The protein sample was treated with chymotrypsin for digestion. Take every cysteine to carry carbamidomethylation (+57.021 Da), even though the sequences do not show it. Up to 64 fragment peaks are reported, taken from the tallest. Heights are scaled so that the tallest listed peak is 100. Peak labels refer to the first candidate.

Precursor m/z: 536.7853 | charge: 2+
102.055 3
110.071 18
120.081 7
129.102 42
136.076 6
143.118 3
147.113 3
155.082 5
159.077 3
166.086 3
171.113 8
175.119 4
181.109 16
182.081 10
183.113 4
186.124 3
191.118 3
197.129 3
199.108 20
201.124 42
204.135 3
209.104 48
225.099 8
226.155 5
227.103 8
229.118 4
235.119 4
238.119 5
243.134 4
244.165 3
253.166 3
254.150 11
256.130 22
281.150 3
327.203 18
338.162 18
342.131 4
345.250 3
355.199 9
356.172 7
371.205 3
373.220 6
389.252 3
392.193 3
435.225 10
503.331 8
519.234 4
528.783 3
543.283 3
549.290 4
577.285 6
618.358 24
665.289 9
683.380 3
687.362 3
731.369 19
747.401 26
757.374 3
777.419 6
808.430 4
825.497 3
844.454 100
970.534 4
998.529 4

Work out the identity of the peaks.
503.331 y4; 618.358 y5; 747.401 y6; 844.454 y7; 229.118 b2; 201.124 a2; 342.131 internal PED; 102.055 immonium E

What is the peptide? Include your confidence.
DLPEDSKRL (very strong)

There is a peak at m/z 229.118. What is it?
The identity of the m/z 229.118 peak is b2: the first 2 residues (DL), charge 1+.